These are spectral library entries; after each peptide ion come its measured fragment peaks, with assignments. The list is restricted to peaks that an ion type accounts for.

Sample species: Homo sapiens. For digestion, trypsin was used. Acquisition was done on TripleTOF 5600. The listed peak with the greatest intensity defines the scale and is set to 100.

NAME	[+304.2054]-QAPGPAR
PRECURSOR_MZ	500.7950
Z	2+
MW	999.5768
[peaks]
175.121 -- 12 y1, 326.187 -- 6 y3-NH3, 383.209 -- 2 y4-NH3, 400.231 -- 2 y4, 405.276 -- 3 a1,
433.271 -- 22 b1, 480.258 -- 11 y5-NH3, 492.279 -- 1 precursor-NH3(2+), 497.278 -- 23 y5, 504.304 -- 13 b2,
551.288 -- 2 y6-NH3, 568.325 -- 11 y6, 658.374 -- 5 b4, 826.474 -- 3 b6, 1000.584 -- 100 precursor
Chance of being right: 95%

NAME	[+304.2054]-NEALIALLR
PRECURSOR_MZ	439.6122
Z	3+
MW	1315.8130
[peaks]
175.118 -- 45 y1, 419.256 -- 55 b1, 472.326 -- 50 y4, 520.298 -- 27 a2, 548.294 -- 100 b2,
585.405 -- 92 y5, 698.496 -- 73 y6, 732.405 -- 23 b4
Chance of being right: 99%